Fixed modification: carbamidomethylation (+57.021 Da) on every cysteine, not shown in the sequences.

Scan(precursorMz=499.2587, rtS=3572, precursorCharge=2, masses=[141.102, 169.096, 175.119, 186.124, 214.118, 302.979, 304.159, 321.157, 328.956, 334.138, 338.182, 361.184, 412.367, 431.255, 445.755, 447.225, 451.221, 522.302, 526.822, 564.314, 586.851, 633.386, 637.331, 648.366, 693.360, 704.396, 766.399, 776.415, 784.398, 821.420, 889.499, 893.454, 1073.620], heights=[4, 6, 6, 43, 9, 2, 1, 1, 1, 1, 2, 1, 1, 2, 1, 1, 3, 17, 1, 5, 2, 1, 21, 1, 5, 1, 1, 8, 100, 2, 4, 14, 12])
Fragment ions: 175.119 y1; 186.124 a2; 214.118 b2; 321.157 y2-NH3; 334.138 internal FDA; 338.182 y2; 361.184 b3; 447.225 internal FDAL; 522.302 y4; 637.331 y5; 784.398 y6
Putative IDs:
1. NVFDALYR (99%)
Modifications: none
Chemical formula: C46H68N12O13
Precursor error: -0.0 ppm
Bond coverage: 5 of 7
Neutral mass: 996.503 Da
Order taken from the database: N1-V2, A5-L6
Another precursor seems to contribute: LRPSHGQILAVQELFER (4+, m/z 499.03): 304.159 y2; 564.314 y4; 693.360 y5; 776.415 b7; 821.420 y6; 889.499 b8; 1073.620 b10

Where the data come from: Source organism: Paramecium tetraurelia. Protein digestion was performed with trypsin. What were the spectra measured on? timsTOF Pro 2.